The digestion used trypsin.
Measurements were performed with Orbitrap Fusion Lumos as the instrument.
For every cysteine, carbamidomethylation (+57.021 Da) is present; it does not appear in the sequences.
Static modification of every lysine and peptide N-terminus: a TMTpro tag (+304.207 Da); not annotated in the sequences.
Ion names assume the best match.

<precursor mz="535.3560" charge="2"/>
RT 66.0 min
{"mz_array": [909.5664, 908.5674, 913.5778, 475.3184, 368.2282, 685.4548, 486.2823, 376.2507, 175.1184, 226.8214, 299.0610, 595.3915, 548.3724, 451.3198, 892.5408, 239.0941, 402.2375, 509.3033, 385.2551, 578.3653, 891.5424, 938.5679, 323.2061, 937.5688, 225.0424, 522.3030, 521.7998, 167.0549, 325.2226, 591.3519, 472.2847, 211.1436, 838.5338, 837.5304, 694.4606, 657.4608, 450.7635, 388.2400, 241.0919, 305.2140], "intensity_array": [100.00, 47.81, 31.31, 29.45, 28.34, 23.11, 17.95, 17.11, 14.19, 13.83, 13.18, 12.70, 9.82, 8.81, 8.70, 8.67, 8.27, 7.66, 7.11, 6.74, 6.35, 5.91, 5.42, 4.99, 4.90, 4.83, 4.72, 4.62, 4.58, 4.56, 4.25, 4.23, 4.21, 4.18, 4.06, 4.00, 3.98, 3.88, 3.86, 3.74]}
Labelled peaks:
- 475.3184: b2
- 368.2282: y3-NH3
- 685.4548: b4
- 376.2507: b1
- 175.1184: y1
- 595.3915: y5
- 385.2551: y3
- 578.3653: y5-NH3
- 694.4606: y6
- 657.4608: a4
- 305.2140: tag ion
Candidates:
  AVPLPLR 0.95
PTMs: only the fixed ones
Chemical formula: C44[13C]7H89N11[15N]2O11
Precursor mass error: -0.5 ppm
Bond coverage: 4 of 6
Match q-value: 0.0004
Observed mass: 1068.697 Da